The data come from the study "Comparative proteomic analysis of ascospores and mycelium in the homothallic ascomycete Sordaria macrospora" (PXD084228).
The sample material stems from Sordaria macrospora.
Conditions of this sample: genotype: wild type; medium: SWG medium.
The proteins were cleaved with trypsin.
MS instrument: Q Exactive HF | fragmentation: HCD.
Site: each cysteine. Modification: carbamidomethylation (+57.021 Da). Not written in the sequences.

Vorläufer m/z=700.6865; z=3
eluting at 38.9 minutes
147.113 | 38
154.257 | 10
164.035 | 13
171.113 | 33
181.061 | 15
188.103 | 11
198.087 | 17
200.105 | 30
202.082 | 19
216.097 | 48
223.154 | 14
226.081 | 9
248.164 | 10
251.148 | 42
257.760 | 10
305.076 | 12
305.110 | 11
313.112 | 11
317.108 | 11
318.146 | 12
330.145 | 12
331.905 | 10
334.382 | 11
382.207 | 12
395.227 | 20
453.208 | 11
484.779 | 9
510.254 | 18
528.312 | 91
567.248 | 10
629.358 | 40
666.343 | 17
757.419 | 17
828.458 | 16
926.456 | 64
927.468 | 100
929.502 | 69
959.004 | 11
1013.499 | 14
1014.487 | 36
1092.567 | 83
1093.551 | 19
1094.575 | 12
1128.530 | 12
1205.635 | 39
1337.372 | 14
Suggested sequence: [+42.0106]-ASQNSDIHLYTAQTPNGIK
Confidence in the match: probable, 90%
Not ruled out: none found
Modifications: acetylation on the N-terminus; Calculated monoisotopic mass: 2099.0283 Da; Precursor error: +4.4 ppm; Bond coverage: 7 of 18; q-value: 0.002; Order not fixed by the main ion series: A1-L9, P15-I18
Fragment assignments:
  528.312 y(5)
  1092.567 y(10)
  929.502 y(9)
  629.358 y(6)
  147.113 y(1)
  757.419 y(7)
  828.458 y(8)
  382.207 PNGI internal
  317.108 NSD internal
  453.208 SDIH internal